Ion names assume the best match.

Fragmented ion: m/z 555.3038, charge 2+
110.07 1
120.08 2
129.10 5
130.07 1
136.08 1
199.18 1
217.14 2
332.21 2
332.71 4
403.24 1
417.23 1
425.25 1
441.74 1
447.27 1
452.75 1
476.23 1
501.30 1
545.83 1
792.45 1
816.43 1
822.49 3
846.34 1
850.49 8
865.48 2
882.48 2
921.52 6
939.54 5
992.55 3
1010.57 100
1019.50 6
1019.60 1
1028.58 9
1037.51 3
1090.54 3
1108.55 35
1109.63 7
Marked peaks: y7 = 865.48; b7 = 816.43; a2 = 217.14; imm F = 120.08
Possible peptides:
#1 MIKDSIQKF 0.90
Calculated mass: 1108.5951 Da
Explained intensity: 3%
Cleavages seen: 2 of 8
Taxon: Homo sapiens
Order taken from the database: M1-I2, K3-Q7, K8-F9

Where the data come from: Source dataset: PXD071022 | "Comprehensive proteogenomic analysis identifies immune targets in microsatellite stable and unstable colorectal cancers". Organism: Homo sapiens. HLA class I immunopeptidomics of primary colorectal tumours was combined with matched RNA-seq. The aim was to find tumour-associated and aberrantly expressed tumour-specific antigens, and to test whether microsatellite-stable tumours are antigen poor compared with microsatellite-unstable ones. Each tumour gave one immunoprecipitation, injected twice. The sample: material: primary tumor tissue (colon); clinical group: colorectal adenocarcinoma; extract: HLA class I peptides (W6/32 immunoprecipitation). Take into account that no protease digestion was applied to these peptides. MS used: Orbitrap Ascend.